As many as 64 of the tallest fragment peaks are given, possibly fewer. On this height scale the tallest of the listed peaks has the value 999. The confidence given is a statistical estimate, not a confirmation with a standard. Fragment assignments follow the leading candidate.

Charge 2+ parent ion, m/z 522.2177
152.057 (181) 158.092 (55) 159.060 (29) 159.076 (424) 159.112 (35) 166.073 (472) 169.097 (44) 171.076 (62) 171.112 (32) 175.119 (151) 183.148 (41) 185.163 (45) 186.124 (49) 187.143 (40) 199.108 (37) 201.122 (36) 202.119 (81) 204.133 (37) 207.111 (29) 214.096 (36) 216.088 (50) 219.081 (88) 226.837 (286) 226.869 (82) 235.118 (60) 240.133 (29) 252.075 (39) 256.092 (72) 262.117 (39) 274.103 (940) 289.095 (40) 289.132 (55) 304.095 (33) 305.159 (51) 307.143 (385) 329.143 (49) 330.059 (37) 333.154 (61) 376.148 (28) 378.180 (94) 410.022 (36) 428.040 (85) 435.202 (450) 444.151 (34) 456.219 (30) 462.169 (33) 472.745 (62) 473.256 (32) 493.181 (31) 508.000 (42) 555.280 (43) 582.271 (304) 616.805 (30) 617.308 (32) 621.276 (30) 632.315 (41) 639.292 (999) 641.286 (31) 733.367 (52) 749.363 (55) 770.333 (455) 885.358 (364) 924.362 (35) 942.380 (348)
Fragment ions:
* 307.143 = y2 +C[Carbamidomethyl]K
* 378.180 = y3 +A
* 435.202 = y4 +G
* 582.271 = y5 +F
* 639.292 = y6 +G
* 770.333 = y7 +M
* 885.358 = y8 +D
* 942.380 = y9 +G
* 159.076 = b2 +TG
* 274.103 = b3 +D
* 462.169 = b5 +MG
* 289.132 = y2-H2O
* 924.362 = y9-H2O
* 256.092 = b3-H2O
* 444.151 = b5-H2O
* 262.117 = internal GFG
* 289.095 = internal GAC[Carbamidomethyl]
* 304.095 = internal GDM
* 333.154 = internal GFGA
Rank 1: TGDMGFGAC[Carbamidomethyl]K
Estimated confidence: high
Modifications: carbamidomethylation on C9; Mass error: -0.3 ppm; Intensity explained: 64%; Protein's organism: Escherichia coli; Termini: one end was not made by the enzyme

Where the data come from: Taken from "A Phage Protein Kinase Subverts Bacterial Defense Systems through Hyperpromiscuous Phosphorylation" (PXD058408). The origin of the sample is Escherichia coli. Sample details: material: cells. Protease used: trypsin. MS2 fragmentation method: HCD.